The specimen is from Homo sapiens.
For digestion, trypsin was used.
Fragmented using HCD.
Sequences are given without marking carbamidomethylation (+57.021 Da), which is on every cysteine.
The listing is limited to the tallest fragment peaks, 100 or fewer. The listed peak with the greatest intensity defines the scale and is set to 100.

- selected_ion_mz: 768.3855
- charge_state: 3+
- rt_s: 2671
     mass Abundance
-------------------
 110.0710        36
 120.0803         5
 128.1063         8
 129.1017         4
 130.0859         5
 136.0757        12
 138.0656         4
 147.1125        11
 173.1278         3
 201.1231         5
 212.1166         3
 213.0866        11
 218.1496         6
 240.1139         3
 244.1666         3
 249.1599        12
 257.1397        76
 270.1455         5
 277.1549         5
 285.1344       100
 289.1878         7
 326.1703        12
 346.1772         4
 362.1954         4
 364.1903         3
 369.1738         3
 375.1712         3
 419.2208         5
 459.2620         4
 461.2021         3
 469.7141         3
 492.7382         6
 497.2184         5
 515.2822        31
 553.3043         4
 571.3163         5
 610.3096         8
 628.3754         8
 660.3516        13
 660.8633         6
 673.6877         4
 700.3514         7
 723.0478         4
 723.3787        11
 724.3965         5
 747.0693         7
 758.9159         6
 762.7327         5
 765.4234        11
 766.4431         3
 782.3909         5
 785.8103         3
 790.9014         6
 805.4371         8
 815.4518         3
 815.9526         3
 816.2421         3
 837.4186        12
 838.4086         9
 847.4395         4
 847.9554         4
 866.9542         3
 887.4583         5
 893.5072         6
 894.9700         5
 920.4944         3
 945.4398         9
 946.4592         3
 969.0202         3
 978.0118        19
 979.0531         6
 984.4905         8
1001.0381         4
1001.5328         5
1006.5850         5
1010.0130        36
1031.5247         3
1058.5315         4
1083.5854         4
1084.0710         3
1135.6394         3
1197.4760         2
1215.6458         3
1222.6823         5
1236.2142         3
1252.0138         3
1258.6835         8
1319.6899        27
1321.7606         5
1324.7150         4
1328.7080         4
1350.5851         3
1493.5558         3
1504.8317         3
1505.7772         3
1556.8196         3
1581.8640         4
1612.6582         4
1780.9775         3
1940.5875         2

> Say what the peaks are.
147.1125 y1 +K, 218.1496 y2 +A, 289.1878 y3 +A, 515.2822 y5 +PE, 628.3754 y6 +L, 765.4234 y7 +H, 1006.5850 y9 +LQ, 1319.6899 y12 +PSE, 660.3516 y12 2+, 790.9014 y14 2+ +NM[Oxidation], 847.4395 y15 2+ +L, 1010.0130 y18 2+ +PDI, 285.1344 b2 +HF, 497.2184 b4 +PD, 610.3096 b5 +I, 723.3787 b6 +L, 362.1954 b6 2+, 837.4186 b7 +N, 419.2208 b7 2+, 492.7382 b8 2+ +M[Oxidation], 838.4086 b14 2+, 129.1017 y1-H2O, 130.0859 y1-NH3, 201.1231 y2-NH3, 782.3909 y14-NH3 2+, 894.9700 y16-H2O 2+, 978.0118 y18-CH4SO 2+, 257.1397 a2, 213.0866 int. PD, 326.1703 int. PDI, 375.1712 int. LNM[Oxidation], 110.0710 Imm-H, 120.0803 Imm-F

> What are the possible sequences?
  HFPDILNM[Oxidation]PSELQHLPEAAK: 99%

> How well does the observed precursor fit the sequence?
Using the theoretical m/z of 768.3878, one obtains an error of -3.0 ppm.

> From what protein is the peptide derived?
Disheveled-associated activator of morphogenesis 2 (DAAM2, Q86T65), residues 852 to 871.